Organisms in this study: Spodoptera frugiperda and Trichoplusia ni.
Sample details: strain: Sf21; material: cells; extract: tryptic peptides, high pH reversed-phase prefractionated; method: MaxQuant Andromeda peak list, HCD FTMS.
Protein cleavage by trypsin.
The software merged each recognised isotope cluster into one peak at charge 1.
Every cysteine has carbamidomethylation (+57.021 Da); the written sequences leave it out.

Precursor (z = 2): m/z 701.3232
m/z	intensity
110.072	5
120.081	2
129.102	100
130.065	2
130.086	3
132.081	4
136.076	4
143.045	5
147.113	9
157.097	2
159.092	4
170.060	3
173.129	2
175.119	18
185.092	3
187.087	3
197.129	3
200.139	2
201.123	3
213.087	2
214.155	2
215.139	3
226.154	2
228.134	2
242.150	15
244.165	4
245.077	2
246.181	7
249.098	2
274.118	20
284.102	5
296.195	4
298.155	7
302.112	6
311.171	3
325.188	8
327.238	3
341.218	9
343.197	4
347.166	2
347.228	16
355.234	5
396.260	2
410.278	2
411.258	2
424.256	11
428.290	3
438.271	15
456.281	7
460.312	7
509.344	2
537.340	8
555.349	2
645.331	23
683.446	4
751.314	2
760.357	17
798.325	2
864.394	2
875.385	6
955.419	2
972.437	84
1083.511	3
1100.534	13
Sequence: DWKPDDGGALGDR, probability 99%
Molecular formula: C59H88N18O22
Precursor mass error: -0.1 ppm
Bond coverage: 7 of 12
Assignments: y1 (175.119), y3 (347.166), y7 (645.331), y8 (760.357), y9 (875.385), y10 (972.437), y11 (1100.534), b2 (302.112), y10-NH3 (955.419), y11-NH3 (1083.511), b2-H2O (284.102), a2 (274.118), int. GAL (242.150), immonium W (159.092)